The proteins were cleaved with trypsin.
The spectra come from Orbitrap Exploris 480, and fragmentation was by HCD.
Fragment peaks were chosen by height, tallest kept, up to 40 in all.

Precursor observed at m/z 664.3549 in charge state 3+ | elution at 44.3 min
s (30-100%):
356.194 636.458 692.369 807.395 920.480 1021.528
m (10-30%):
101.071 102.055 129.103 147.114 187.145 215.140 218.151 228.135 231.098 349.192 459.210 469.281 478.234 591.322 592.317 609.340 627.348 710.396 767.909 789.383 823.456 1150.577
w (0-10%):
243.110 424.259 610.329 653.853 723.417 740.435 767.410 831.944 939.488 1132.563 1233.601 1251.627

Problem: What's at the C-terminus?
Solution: Residue: lysine (K).

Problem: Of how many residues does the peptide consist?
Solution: Length: 18 residues.

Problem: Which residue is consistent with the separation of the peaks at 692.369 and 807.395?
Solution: Gap of 115.026 observed, consistent with residue mass 115.027 for aspartate (D).

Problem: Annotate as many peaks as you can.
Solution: y1+ 147.114, y2+ 218.151, y3+ 349.192, y4+ 478.234, y5+ 591.322, y6+ 692.369, y7+ 807.395, y8+ 920.480, y9+ 1021.528, y10+ 1150.577, y11+ 1251.627, y17++ 939.488, b2+ 228.135, b3+ 356.194, b4+ 469.281, b6+ 627.348, b7+ 740.435, y1-H2O+ 129.103, y7-H2O+ 789.383, y10-H2O+ 1132.563, y11-H2O+ 1233.601, b6-H2O+ 609.340, b6-NH3+ 610.329, int(TL-CO) 187.145, int(TL) 215.140, int(TE) 231.098, int(NQ) 243.110, int(ETLD) 459.210, imm. Q 101.071, imm. E 102.055

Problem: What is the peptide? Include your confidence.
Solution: LNQIGTLTETLDTIEMAK
Confidence in the match: high
Not ruled out: none in contention

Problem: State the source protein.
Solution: Enolase (eno, Q72F92, Nitratidesulfovibrio vulgaris), residues 338 to 355.

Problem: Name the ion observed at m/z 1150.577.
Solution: The ion y10+ accounts for m/z 1150.577: the last 10 residues (ETLDTIEMAK), charge 1+.

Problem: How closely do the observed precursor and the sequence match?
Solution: The calculated m/z is 664.3504, so the error is +6.8 ppm.

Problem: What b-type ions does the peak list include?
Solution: b2, b3, b4, b6 and b7.